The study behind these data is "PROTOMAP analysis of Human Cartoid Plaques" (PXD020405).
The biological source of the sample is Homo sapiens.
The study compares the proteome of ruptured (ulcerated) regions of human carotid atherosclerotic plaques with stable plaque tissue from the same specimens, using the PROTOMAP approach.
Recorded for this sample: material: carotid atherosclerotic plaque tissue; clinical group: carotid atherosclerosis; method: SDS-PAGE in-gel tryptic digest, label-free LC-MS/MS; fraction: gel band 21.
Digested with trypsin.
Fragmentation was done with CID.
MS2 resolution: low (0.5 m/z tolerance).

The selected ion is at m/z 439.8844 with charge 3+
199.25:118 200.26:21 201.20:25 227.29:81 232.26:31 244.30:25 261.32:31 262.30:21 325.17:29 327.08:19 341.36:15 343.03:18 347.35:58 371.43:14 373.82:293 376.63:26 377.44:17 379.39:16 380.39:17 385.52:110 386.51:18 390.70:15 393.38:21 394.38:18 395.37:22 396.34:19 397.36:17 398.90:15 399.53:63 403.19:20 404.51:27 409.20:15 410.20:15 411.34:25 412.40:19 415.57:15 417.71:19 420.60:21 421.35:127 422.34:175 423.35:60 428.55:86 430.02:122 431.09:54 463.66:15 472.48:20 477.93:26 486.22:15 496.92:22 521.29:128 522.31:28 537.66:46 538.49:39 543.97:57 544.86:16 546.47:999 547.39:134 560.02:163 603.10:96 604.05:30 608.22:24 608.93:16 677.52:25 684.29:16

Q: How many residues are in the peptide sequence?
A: A total of 11 residues.

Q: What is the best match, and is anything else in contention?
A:
  LIVHNGYC[Propionamide]DGR (confidence 90%)

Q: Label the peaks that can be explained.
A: 347.35: y3, 521.29: y4, 428.55: y7++, 496.92: y8++, 546.47: y9++, 603.10: y10++, 227.29: b2, 399.53: b7++, 543.97: b9++, 199.25: a2, 522.31: y4 iso1

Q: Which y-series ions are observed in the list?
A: y3, y4, y7, y8, y9 and y10.